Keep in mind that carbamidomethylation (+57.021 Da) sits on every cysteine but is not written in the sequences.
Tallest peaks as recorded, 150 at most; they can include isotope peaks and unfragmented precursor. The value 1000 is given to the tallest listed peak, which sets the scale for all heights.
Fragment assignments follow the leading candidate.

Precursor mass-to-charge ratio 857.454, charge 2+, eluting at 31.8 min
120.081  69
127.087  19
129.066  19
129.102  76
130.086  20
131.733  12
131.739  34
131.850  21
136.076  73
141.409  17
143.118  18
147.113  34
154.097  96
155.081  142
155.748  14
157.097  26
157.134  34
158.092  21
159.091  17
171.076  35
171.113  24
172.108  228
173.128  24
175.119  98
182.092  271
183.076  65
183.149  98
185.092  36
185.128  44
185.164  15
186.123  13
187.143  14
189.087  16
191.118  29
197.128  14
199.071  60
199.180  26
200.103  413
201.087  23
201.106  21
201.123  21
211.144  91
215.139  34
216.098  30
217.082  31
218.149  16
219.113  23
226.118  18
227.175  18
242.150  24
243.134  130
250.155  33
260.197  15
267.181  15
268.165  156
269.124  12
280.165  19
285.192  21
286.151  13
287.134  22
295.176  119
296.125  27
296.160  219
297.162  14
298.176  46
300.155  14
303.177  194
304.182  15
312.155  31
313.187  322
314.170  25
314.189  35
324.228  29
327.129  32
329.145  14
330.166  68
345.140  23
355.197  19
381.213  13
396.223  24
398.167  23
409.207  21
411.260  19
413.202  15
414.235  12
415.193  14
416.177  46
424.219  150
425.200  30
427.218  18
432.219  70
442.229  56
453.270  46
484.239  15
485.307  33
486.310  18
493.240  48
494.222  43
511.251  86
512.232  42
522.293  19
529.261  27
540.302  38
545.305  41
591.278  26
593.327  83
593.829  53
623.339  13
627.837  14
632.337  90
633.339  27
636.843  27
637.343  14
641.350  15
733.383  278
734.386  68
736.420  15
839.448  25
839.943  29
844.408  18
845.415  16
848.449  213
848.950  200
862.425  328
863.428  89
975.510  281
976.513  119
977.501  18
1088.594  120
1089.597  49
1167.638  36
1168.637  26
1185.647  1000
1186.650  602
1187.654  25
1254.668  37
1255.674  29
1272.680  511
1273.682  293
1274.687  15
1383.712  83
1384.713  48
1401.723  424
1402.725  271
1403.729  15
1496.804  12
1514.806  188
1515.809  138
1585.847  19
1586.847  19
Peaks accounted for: 129.066 int(GA) | 157.097 int(SP-28) | 157.134 int(AI-28) | 158.092 y1-17 | 171.076 int(TS-18) | 172.108 a2 | 173.128 int(SI-28) | 175.119 y1 | 182.092 b2-18 | 183.076 b2-17 | 183.149 int(PL-28) | 185.092 int(SP) | 185.128 int(AI) | 189.087 int(TS) | 199.071 int(Q[Deamidated]S-18) | 199.180 int(LL-28) | 200.103 b2 | 201.106 b2 isotope | 201.123 int(SI) | 211.144 int(PL) | 215.139 int(IQ[Deamidated]-28) | 217.082 int(Q[Deamidated]S) | 227.175 int(LL) | 243.134 int(IQ[Deamidated]) | 280.165 int(SPL-18) | 285.192 a3 | 286.151 y3-17 | 295.176 b3-18 | 296.160 b3-17 | 297.162 b3-17 isotope | 298.176 int(SPL) | 300.155 int(IEG) | 303.177 y3 | 304.182 y3 isotope | 312.155 int(IQ[Deamidated]S-18) | 313.187 b3 | 314.170 int(AIQ[Deamidated]) | 314.189 b3 isotope | 324.228 int(PLL) | 330.166 int(IQ[Deamidated]S) | 411.260 int(SPLL) | 414.235 a4 | 415.193 y4-17 | 424.219 b4-18 | 425.200 b4-17 | 427.218 int(IQ[Deamidated]SP) | 432.219 y4 | 442.229 b4 | 453.270 int(PLLE) | 511.251 b5-18 | 512.232 b5-17 | 529.261 b5 | 545.305 y5 | 593.327 y11^2 | 593.829 y11^2 isotope | 627.837 y12-18^2 | 632.337 y6 | 633.339 y6 isotope | 636.843 y12^2 | 637.343 y12^2 isotope | 641.350 int(PLLETS) | 733.383 y7 | 734.386 y7 isotope | 844.408 y8-18 | 845.415 y8-18 isotope | 848.449 precursor-18^2 | 848.950 precursor-18^2 isotope | 862.425 y8 | 863.428 y8 isotope | 975.510 y9 | 976.513 y9 isotope | 1088.594 y10 | 1089.597 y10 isotope | 1167.638 y11-18 | 1168.637 y11-18 isotope | 1185.647 y11 | 1186.650 y11 isotope | 1187.654 y11 2nd isotope | 1254.668 y12-18 | 1255.674 y12-18 isotope | 1272.680 y12 | 1273.682 y12 isotope | 1274.687 y12 2nd isotope | 1383.712 y13-18 | 1384.713 y13-18 isotope | 1401.723 y13 | 1402.725 y13 isotope | 1403.729 y13 2nd isotope | 1496.804 y14-18 | 1514.806 y14 | 1515.809 y14 isotope | 1585.847 y15 | 1586.847 y15 isotope
What it could be:
#1 QAIQ[Deamidated]SPLLETSIEGAR	0.99
Modified residues: deamidation on Q4; Molecular formula: C73H124N20O27; Intensity explained: 84%; Protein match: Cell division protein FtsZ (ftsZ, A3DCK4); Position in protein: 255-270; Organism: Acetivibrio thermocellus; Precursor neutral mass: 1712.893 Da

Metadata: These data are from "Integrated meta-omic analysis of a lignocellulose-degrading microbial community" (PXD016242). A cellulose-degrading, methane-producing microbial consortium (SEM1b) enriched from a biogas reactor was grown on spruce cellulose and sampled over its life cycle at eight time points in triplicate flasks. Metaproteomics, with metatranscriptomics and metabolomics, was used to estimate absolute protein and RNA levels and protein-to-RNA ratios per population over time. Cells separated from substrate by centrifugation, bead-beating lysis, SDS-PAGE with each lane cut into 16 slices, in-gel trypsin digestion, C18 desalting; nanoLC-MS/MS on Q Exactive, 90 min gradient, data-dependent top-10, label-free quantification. Conditions of this sample: organism: SEM1b microbial consortium (Ruminiclostridium thermocellum, Coprothermobacter proteolyticus, Methanothermobacter thermautotrophicus and others); material: cells from culture; medium: spruce cellulose medium; time: 13 h. Protease: trypsin. The mass spectrometer used was Q Exactive, with HCD as the fragmentation method.